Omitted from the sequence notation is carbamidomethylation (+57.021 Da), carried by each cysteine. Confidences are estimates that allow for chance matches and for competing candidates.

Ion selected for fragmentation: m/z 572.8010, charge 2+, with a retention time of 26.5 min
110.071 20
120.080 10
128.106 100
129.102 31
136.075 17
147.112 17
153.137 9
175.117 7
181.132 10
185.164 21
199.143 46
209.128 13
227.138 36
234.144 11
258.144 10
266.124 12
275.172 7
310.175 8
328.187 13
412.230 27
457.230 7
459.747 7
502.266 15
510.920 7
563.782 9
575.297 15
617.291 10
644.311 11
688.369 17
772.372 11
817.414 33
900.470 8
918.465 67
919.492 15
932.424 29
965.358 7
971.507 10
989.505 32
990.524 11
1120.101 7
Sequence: [Acetyl]-LATELYHQK
P(correct): 0.99
PTMs: acetylation on the N-terminus; Precursor error: -4.3 ppm; Matched intensity: 73%; Source protein: Glutamine--fructose-6-phosphate aminotransferase [isomerizing] 1 (GFPT1, Q06210); Protein positions: 548-556; Observed mass: 1143.587 Da; Order not fixed by the main ion series: none
Annotation:
110.071 20 immonium H
120.080 10 none
128.106 100 a1
129.102 31 y1-H2O
136.075 17 immonium Y
147.112 17 y1
153.137 9 none
175.117 7 none
181.132 10 none
185.164 21 none
199.143 46 a2
209.128 13 b2-H2O
227.138 36 b2
234.144 11 none
258.144 10 y2-NH3
266.124 12 internal HQ
275.172 7 y2
310.175 8 b3-H2O
328.187 13 b3
412.230 27 y3
457.230 7 b4
459.747 7 none
502.266 15 none
510.920 7 none
563.782 9 none
575.297 15 y4
617.291 10 none
644.311 11 none
688.369 17 y5
772.372 11 none
817.414 33 y6
900.470 8 y7-H2O
918.465 67 y7
919.492 15 none
932.424 29 none
965.358 7 none
971.507 10 y8-H2O
989.505 32 y8
990.524 11 none
1120.101 7 none

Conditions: The sample was obtained from Homo sapiens. Proteins were cut into peptides with trypsin. Fragmented using HCD.